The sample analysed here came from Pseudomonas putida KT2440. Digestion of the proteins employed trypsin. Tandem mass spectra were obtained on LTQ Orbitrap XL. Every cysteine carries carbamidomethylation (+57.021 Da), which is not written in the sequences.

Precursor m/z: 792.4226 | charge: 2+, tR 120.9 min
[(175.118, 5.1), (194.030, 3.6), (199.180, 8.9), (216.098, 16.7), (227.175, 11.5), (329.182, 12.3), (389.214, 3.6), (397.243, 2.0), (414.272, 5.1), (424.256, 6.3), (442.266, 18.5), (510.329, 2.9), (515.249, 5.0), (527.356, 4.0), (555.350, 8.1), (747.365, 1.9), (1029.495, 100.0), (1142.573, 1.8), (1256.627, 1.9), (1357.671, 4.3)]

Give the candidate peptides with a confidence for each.
ILTNIPNATAADVDR [near certain]

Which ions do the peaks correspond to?
1029.495 y10, 442.266 b4, 216.098 int TN, 329.182 int LTN, 227.175 b2, 199.180 a2, 555.350 b5, 424.256 b4-H2O, 414.272 a4, 175.118 y1, 515.249 y10²⁺, 1357.671 y13, 527.356 a5, 389.214 y3, 747.365 y7, 1256.627 y12, 1142.573 y11

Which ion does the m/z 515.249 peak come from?
m/z: 515.249 | Ion: y10²⁺ | Description: the last 10 residues (PNATAADVDR), charge 2+

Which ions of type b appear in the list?
b2, b4 and b5.

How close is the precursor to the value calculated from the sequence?
We calculate m/z 792.4230, so the error is -0.5 ppm.

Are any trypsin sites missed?
No missed sites.